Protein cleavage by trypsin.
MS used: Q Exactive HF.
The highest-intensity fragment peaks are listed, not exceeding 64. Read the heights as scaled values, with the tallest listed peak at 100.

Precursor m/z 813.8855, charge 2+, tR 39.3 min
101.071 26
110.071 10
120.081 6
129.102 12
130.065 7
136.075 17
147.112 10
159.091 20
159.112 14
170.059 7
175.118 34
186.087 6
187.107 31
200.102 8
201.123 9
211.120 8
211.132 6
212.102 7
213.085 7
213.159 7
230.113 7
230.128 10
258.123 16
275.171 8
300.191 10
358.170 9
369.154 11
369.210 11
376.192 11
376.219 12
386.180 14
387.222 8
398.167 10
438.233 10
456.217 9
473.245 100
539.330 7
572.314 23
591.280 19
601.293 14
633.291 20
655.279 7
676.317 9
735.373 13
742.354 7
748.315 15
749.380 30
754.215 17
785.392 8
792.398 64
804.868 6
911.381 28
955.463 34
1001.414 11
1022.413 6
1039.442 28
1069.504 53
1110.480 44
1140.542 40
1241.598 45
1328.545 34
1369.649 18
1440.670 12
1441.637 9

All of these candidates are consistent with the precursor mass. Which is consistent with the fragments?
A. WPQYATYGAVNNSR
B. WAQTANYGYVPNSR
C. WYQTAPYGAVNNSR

Answer: B, WAQTANYGYVPNSR.

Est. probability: 99%
Peak identities:
473.245 y(4)
792.398 y(7)
1069.504 y(9)
1241.598 y(11)
1140.542 y(10)
955.463 y(8)
175.118 y(1)
101.071 immonium Q
572.314 y(5)
159.091 immonium W
1369.649 y(12)
136.075 immonium Y
258.123 b(2)
386.180 b(3)
735.373 y(6)
1440.670 y(13)
376.192 y(3)
369.154 b(3)-NH3
230.128 a(2)
456.217 y(4)-NH3
676.317 y(12)-H2O++
200.102 AQ internal
212.102 PN internal
230.113 QT internal
655.279 b(6)-NH3
804.868 precursor-H2O++
186.087 AN internal